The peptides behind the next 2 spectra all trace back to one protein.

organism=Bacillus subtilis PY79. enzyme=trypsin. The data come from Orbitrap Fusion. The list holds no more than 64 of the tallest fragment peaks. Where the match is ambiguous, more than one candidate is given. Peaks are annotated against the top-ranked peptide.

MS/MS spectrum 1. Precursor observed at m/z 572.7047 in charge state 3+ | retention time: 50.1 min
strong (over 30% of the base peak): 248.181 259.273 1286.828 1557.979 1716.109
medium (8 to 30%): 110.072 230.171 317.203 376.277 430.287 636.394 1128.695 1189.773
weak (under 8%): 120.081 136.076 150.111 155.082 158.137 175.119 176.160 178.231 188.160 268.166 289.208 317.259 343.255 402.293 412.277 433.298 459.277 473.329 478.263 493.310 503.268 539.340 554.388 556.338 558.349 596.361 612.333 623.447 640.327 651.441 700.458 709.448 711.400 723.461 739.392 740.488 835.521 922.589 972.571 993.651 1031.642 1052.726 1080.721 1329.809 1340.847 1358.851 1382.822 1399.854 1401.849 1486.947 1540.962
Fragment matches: 376.277 (y(1)), 539.340 (y(2)), 636.394 (y(3)), 993.651 (y(4)), 1189.773 (y(6)), 1286.828 (y(7)), 700.458 (y(8)(2+)), 317.203 (b(1)), 430.287 (b(2)), 723.461 (b(5)), 1080.721 (b(6)), 1340.847 (b(8)), 412.277 (b(2)-18), 289.208 (a(1)), 402.293 (a(2)), 1052.726 (a(6)), 1716.109 (prec), 554.388 (internal PVK(tmt)), 651.441 (internal PPVK(tmt)), 136.076 (immonium Y), 230.171 (cleaved tag)
Best candidate: (tmt)-SLPPVK(tmt)PYK(tmt) (99%)

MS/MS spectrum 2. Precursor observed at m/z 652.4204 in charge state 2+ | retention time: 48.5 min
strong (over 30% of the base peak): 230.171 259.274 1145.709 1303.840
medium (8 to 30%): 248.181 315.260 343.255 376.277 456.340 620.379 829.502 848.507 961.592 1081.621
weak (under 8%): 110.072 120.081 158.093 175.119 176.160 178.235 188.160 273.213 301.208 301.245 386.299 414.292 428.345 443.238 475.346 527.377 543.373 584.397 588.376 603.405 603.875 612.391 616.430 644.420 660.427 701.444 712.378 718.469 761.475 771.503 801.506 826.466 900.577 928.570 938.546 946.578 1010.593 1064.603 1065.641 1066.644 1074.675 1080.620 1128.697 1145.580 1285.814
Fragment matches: 376.277 (y(1)), 475.346 (y(2)), 603.405 (y(3)), 660.427 (y(4)), 761.475 (y(5)), 848.507 (y(6)), 961.592 (y(7)), 343.255 (b(1)), 456.340 (b(2)), 543.373 (b(3)), 644.420 (b(4)), 701.444 (b(5)), 829.502 (b(6)), 928.570 (b(7)), 315.260 (a(1)), 428.345 (a(2)), 616.430 (a(4)), 801.506 (a(6)), 900.577 (a(7)), 1303.840 (prec), 230.171 (cleaved tag)
Best candidate: (tmt)-LISTGQVK(tmt) (99%)

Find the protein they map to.
Surfactin synthase subunit 3 (srfAC, Q08787).

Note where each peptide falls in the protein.
SLPPVKPYK (176-184), LISTGQVK (1202-1209).

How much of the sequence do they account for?
They account for 17 of the protein's 1275 residues (1%).